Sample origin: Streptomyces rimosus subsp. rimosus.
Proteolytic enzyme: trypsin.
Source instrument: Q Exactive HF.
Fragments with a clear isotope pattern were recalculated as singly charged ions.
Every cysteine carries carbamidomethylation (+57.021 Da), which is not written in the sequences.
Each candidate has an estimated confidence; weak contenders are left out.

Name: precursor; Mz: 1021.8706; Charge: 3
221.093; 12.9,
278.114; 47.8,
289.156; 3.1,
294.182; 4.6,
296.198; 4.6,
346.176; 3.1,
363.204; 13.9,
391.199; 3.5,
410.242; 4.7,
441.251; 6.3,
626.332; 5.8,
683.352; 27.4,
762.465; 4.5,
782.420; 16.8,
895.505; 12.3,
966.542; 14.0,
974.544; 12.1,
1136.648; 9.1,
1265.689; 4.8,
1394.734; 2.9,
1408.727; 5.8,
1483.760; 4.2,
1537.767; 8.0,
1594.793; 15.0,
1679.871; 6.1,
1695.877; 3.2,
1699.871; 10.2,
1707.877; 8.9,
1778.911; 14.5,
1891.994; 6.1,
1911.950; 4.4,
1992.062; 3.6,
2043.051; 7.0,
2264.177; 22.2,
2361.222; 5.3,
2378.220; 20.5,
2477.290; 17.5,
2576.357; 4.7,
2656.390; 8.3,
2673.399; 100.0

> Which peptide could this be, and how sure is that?
GYGLPVVNPVRPDGTFEEGLALVGGQFFK (99%)

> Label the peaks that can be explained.
b2: 221.093
b3: 278.114
y2: 294.182
internal PVV: 296.198
a4: 363.204
b4: 391.199
internal PVVN: 410.242
y3: 441.251
y5: 626.332
y6: 683.352
y7: 782.420
y8: 895.505
y9: 966.542
y11: 1136.648
y12: 1265.689
y13: 1394.734
y16: 1699.871
y18: 1911.950
y21: 2264.177
y22: 2378.220
y23: 2477.290
y24: 2576.357
y25-NH3: 2656.390
y25: 2673.399

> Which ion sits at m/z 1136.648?
The peak at m/z 1136.648 comes from y11, that is, the last 11 residues (GLALVGGQFFK), charge 1+.